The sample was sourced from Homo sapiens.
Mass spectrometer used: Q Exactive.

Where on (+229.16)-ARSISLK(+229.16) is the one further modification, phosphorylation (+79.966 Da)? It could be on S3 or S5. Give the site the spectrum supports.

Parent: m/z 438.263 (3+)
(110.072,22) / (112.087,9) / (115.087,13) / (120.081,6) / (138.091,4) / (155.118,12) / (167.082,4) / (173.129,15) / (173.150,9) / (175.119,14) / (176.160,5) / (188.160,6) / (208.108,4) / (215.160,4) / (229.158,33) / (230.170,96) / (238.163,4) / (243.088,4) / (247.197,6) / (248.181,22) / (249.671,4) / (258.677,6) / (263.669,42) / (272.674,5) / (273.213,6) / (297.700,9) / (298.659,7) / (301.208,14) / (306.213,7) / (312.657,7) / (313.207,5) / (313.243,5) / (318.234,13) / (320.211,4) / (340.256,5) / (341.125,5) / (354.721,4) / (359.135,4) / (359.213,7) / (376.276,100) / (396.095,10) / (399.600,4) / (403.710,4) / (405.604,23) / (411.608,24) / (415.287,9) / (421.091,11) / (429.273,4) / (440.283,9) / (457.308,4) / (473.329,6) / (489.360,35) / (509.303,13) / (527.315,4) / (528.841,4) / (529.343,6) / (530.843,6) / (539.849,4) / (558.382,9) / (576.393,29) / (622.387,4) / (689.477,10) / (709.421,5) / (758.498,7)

Answer: S3 ((+229.16)-ARS(+79.97)ISLK(+229.16)). Checked against b3++ at 312.657, y3+ at 576.393 and y4+ at 689.477: S3 fits, no fit for S5.

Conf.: almost certain, 99%
Fragment ions:
112.087	imm(R-NH3)
229.158	b2++
230.170	whole tag
263.669	b3-H3PO4++
273.213	a1+
301.208	b1+
312.657	b3++
320.211	b4-H3PO4++
376.276	y1+
403.710	b5-H2O++
405.604	precursor-H3PO4+++
440.283	b2-NH3+
457.308	b2+
489.360	y2+
558.382	y3-H2O+
576.393	y3+
689.477	y4+
758.498	y5-H3PO4+